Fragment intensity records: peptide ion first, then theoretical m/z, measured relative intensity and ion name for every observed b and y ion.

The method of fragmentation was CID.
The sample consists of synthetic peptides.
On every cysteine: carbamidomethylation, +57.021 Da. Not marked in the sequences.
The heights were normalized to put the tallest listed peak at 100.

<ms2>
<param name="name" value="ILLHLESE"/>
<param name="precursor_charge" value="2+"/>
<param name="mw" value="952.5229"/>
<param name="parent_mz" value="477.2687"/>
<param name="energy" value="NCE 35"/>
<productMz>148.060 227.175 235.092 340.259 360.226 364.135 403.742 420.727 590.402 614.278 719.445 727.362 806.477 840.446</productMz>
<h>17.0 29.0 67.0 2.0 3.0 6.0 10.0 5.0 13.0 8.0 100.0 88.0 47.0 13.0</h>
<assignment>"y1+" "b2+" "y2+" "b3+" "b6++" "y3+" "b7++" "y7++" "b5+" "y5+" "b6+" "y6+" "b7+" "y7+"</assignment>
</ms2>

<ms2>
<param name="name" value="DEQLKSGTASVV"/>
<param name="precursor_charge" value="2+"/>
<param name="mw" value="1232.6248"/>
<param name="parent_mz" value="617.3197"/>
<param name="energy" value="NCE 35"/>
<productMz>217.155 245.077 304.187 373.135 375.224 476.271 486.219 495.285 509.246 533.293 558.780 559.806 701.346 748.420 758.368 859.416 861.504 930.453 989.563 1017.485 1116.553</productMz>
<h>4.9 4.9 9.8 19.5 7.3 4.9 80.5 17.1 21.9 4.9 100.0 39.0 4.9 31.7 4.9 9.8 19.5 29.3 9.8 26.8 4.9</h>
<assignment>"y2+" "b2+" "y3+" "b3+" "y4+" "y5+" "b4+" "y10++" "b10++" "y6+" "b11++" "y11++" "b6+" "y8+" "b7+" "b8+" "y9+" "b9+" "y10+" "b10+" "b11+"</assignment>
</ms2>

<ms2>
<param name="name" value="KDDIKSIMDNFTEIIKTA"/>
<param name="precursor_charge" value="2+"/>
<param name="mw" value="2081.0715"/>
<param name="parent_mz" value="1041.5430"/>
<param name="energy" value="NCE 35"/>
<productMz>319.198 359.156 432.282 472.240 523.763 545.366 576.301 580.784 600.335 641.821 654.319 674.408 687.367 698.363 704.842 769.364 775.456 800.451 805.927 825.906 862.469 882.448 919.982 922.524 931.492 946.495 977.496 997.019 1046.519 1151.594 1160.562 1282.635 1307.630 1395.719 1408.678 1482.751 1537.720 1610.846 1650.804 1723.930 1763.888 1838.957</productMz>
<h>7.0 9.0 13.0 12.0 1.0 5.0 2.0 1.0 22.0 2.0 4.0 5.0 10.0 2.0 4.0 14.0 6.0 21.0 4.0 22.0 19.0 57.0 19.0 7.0 25.0 51.0 20.0 100.0 11.0 12.0 9.0 23.0 10.0 10.0 7.0 28.0 11.0 10.0 26.0 11.0 27.0 2.0</h>
<assignment>"y3+" "b3+" "y4+" "b4+" "b9++" "y5+" "y10++" "b10++" "b5+" "y11++" "b11++" "y6+" "b6+" "y12++" "b12++" "b13++" "y7+" "b7+" "y14++" "b14++" "y15++" "b15++" "y16++" "y8+" "b8+" "b16++" "y17++" "b17++" "b9+" "y10+" "b10+" "y11+" "b11+" "y12+" "b12+" "y13+" "b13+" "y14+" "b14+" "y15+" "b15+" "y16+"</assignment>
</ms2>

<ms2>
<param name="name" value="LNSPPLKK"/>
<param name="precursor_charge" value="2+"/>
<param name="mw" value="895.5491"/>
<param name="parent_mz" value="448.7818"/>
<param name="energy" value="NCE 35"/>
<productMz>147.113 228.134 275.208 291.702 315.166 335.218 375.729 388.292 392.240 412.219 485.345 582.397 622.356 669.429 750.451 783.472</productMz>
<h>6.0 44.0 4.0 2.0 20.0 7.0 2.0 3.0 25.0 2.0 9.0 78.0 5.0 100.0 6.0 11.0</h>
<assignment>"y1+" "b2+" "y2+" "y5++" "b3+" "y6++" "b7++" "y3+" "y7++" "b4+" "y4+" "y5+" "b6+" "y6+" "b7+" "y7+"</assignment>
</ms2>